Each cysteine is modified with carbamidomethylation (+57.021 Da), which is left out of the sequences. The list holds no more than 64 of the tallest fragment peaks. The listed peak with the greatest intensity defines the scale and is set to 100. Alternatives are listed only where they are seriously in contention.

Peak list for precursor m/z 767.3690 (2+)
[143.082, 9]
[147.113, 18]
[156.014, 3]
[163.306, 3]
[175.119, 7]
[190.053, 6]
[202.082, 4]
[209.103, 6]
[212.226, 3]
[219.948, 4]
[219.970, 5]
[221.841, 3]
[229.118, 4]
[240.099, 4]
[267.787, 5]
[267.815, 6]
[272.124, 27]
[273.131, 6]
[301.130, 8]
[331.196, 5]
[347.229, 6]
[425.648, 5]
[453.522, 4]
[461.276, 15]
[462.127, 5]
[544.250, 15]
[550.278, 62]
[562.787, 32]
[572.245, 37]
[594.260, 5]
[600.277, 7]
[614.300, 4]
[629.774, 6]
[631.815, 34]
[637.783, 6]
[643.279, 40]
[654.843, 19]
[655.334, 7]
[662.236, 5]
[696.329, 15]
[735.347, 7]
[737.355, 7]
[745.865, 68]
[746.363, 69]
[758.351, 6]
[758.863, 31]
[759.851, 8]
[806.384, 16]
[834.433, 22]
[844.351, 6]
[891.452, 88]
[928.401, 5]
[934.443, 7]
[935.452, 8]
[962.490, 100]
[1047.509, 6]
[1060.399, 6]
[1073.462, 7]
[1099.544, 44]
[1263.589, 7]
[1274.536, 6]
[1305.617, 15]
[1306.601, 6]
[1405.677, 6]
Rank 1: [Carbamyl]-VEYHAGGSTQNSIK
Estimated confidence: 99%
Formula: C64H100N20O24 | Precursor error: +1.0 ppm | Intensity explained: 59% | Source protein: Adenosine kinase (ADK, P55263) | Protein's organism: Homo sapiens | Measured neutral mass: 1532.723 Da
Fragment matches:
[143.082, 9] = b1
[147.113, 18] = y1
[156.014, 3] = none
[163.306, 3] = none
[175.119, 7] = none
[190.053, 6] = none
[202.082, 4] = internal NS
[209.103, 6] = internal HA
[212.226, 3] = none
[219.948, 4] = none
[219.970, 5] = none
[221.841, 3] = none
[229.118, 4] = none
[240.099, 4] = none
[267.787, 5] = none
[267.815, 6] = none
[272.124, 27] = b2
[273.131, 6] = none
[301.130, 8] = internal YH
[331.196, 5] = none
[347.229, 6] = y3
[425.648, 5] = none
[453.522, 4] = none
[461.276, 15] = y4
[462.127, 5] = none
[544.250, 15] = a4
[550.278, 62] = y11^2
[562.787, 32] = none
[572.245, 37] = b4
[594.260, 5] = b11^2
[600.277, 7] = none
[614.300, 4] = none
[629.774, 6] = none
[631.815, 34] = y12^2
[637.783, 6] = none
[643.279, 40] = b5
[654.843, 19] = none
[655.334, 7] = none
[662.236, 5] = none
[696.329, 15] = y13^2
[735.347, 7] = none
[737.355, 7] = none
[745.865, 68] = none
[746.363, 69] = none
[758.351, 6] = none
[758.863, 31] = parent-17^2
[759.851, 8] = none
[806.384, 16] = none
[834.433, 22] = y8
[844.351, 6] = b8
[891.452, 88] = y9
[928.401, 5] = none
[934.443, 7] = none
[935.452, 8] = none
[962.490, 100] = y10
[1047.509, 6] = none
[1060.399, 6] = none
[1073.462, 7] = b10
[1099.544, 44] = y11
[1263.589, 7] = none
[1274.536, 6] = b12
[1305.617, 15] = none
[1306.601, 6] = none
[1405.677, 6] = none

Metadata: Sample from Homo sapiens. Sample conditions: strain: NB4; material: cells; medium: RPMI-1640; method: label-free nanoLC-MS/MS, Q Exactive, Top10 HCD. Proteins were digested with trypsin. Acquired with HCD fragmentation.